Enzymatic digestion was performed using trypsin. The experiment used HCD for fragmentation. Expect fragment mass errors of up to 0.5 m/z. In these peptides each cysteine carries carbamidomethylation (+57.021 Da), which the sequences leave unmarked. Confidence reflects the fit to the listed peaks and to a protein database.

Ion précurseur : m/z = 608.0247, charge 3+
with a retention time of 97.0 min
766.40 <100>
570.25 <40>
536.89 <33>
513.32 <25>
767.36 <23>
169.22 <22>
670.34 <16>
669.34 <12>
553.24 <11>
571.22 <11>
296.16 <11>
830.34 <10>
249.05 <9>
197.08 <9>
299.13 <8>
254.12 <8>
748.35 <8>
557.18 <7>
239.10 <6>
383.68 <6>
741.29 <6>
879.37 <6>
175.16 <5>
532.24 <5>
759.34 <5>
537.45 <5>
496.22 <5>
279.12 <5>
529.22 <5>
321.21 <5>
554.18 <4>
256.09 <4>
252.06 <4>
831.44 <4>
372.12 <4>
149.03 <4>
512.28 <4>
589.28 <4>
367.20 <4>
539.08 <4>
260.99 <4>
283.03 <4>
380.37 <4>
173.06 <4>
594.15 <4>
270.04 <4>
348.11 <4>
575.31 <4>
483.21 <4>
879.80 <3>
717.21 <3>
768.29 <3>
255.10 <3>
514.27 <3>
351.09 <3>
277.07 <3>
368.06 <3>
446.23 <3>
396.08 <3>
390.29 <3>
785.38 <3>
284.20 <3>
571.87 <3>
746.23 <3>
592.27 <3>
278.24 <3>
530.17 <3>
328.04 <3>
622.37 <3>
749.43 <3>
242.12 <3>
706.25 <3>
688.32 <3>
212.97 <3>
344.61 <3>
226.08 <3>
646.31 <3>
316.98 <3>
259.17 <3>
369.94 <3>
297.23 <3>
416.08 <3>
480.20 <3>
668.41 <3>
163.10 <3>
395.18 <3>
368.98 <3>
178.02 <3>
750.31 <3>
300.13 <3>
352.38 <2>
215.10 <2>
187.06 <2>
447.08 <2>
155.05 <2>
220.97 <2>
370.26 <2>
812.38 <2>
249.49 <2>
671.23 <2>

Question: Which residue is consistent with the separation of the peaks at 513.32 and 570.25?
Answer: Measured gap 56.93 versus residue mass 57.02: a match to glycine (G).

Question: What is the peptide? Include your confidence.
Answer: EFLGQLAALLPVGPGALR
P(correct): 0.99

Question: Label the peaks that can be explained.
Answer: 766.40 y8, 570.25 y6, 513.32 y5, 767.36 y8 isotope, 670.34 b6-H2O, 669.34 y7, 553.24 y6-NH3, 571.22 y6 isotope, 830.34 b8, 249.05 a2, 748.35 y8-H2O, 175.16 y1, 759.34 b7, 554.18 y6-NH3 isotope, 831.44 b8 isotope, 575.31 b5, 514.27 y5 isotope, 277.07 b2, 749.43 y8-H2O isotope, 671.23 b6-H2O isotope